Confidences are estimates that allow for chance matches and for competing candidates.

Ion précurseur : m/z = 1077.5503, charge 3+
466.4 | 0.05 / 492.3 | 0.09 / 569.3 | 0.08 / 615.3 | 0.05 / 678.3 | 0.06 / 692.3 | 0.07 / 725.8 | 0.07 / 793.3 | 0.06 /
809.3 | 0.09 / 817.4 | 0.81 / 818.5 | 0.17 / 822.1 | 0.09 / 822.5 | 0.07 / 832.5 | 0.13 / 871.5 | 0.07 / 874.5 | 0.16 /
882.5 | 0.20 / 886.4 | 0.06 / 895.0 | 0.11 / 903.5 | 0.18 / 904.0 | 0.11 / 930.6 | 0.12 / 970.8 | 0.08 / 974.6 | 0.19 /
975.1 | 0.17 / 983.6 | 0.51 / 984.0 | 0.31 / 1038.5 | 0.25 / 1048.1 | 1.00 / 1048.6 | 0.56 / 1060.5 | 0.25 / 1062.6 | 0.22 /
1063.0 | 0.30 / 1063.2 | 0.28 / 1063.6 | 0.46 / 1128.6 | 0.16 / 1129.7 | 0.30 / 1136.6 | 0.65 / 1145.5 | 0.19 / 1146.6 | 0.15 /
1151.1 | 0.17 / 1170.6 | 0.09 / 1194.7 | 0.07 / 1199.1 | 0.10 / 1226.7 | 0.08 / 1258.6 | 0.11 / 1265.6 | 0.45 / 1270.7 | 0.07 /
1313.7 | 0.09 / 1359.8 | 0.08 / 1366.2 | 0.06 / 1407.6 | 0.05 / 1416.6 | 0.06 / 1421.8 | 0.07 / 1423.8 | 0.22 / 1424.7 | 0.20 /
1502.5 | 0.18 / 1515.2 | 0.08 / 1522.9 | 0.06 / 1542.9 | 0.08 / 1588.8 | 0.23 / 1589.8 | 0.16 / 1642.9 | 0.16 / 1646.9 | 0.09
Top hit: NPAYSDLLYVEPLLGPETINTLPDDTLEK
Posterior probability: 90%
PTMs: none
Elemental formula: C146H228N32O50
Calculated mass: 3229.6282 Da
Error: +0.3 ppm
Intensity explained: 50%
Bond coverage: 13 of 28
Neutral mass: 3229.629 Da
Order taken from the database: N1-L8, Y9-V10, P12-L14, P16-E17, N20-T21, P23-D24, D25-T26, L27-E28
Assignments: 817.4 is y7, 930.6 is y8, 1145.5 is y10, 1258.6 is y11, 1359.8 is y12, 793.3 is y14 2+, 1642.9 is y15, 822.1 is y15 2+, 983.6 is y18 2+, 1048.1 is y19 2+, 874.5 is b8, 1136.6 is b10, 1265.6 is b11, 1588.8 is b14, 1151.1 is b21 2+, 1313.7 is b24 2+, 1421.8 is b26 2+, 1542.9 is b28 2+, 1128.6 is y10-NH3, 974.6 is y18-H2O 2+, 1226.7 is y22-H2O 2+, 818.5 is y7 isotope, 1146.6 is y10 isotope, 1589.8 is b14 isotope

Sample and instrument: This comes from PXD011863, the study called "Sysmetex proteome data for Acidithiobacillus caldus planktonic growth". Biological source: Acidithiobacillus caldus. Sample conditions: material: planktonic cells. The peptides result from digestion with trypsin. Data acquired on LTQ Orbitrap Elite. Fragment m/z values are accurate only to about 0.5.